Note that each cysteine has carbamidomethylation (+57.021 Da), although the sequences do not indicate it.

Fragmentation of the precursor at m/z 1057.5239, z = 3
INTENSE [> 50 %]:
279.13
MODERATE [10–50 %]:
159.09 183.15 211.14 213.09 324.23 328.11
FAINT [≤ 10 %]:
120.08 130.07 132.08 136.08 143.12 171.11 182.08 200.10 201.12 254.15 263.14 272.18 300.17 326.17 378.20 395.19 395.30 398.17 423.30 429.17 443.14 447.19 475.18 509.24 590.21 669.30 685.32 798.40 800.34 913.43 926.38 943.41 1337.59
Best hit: AVAQDNTENPDLSIIWIDPDDFPLLVPY
How sure: about even
Neutral mass: 3169.550 Da
What each peak is: y1 (182.08); y2 (279.13); y3 (378.20); b2 (171.11); b9 (943.41); b9-NH3 (926.38); b13-H2O (1337.59); a2 (143.12); int PL-CO (183.15); int AQ (200.10); int LS (201.12); int PL (211.14); int PD (213.09); int IW-CO (272.18); int IW (300.17); int PLL (324.23); int PDL (326.17); int DPD (328.11); int PLLV (423.30); int AQDN (429.17); int DPDD (443.14); int PDDF (475.18); int PDDFPL (685.32); Imm-F (120.08); Imm-Y (136.08); Imm-W (159.09)

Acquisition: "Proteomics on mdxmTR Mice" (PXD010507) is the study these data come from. This one is from Mus musculus. Sample details: strain: mdxmTR; material: skeletal muscle. Enzymatic digestion was performed using trypsin. Instrument of acquisition: Q Exactive.